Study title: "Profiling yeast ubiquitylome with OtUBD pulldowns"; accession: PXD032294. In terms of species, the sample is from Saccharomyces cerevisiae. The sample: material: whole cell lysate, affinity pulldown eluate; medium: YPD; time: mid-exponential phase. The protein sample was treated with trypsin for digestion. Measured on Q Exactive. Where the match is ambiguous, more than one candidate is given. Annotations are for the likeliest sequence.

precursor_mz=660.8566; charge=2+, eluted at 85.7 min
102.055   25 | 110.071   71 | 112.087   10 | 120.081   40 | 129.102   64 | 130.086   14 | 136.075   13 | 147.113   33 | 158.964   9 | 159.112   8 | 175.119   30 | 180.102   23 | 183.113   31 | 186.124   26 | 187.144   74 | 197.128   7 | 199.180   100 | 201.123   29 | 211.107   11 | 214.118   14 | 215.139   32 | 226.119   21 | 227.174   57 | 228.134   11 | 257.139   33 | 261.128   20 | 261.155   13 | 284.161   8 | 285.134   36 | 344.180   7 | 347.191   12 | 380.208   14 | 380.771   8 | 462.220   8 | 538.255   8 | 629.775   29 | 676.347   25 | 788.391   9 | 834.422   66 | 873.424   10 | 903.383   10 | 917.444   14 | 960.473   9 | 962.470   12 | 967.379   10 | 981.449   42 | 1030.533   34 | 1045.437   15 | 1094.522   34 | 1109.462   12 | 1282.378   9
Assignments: y1 (147.113) | y3 (347.191) | y4 (462.220) | y6 (676.347) | y8 (834.422) | y9 (981.449) | y10 (1094.522) | b2 (227.174) | y1-H2O (129.102) | y1-NH3 (130.086) | y10-CH4SO (1030.533) | a2 (199.180) | imm(E) (102.055)
Sequences that fit:
1) IIIM(ox)SATLDAEK [almost certain, 99%]
Mods: oxidation on M4
Mass error: -1.5 ppm
Bonds covered: 7 of 11
From protein: Pre-mRNA-splicing factor ATP-dependent RNA helicase PRP43 (PRP43, P53131)
Species: Saccharomyces cerevisiae
Measured neutral mass: 1319.699 Da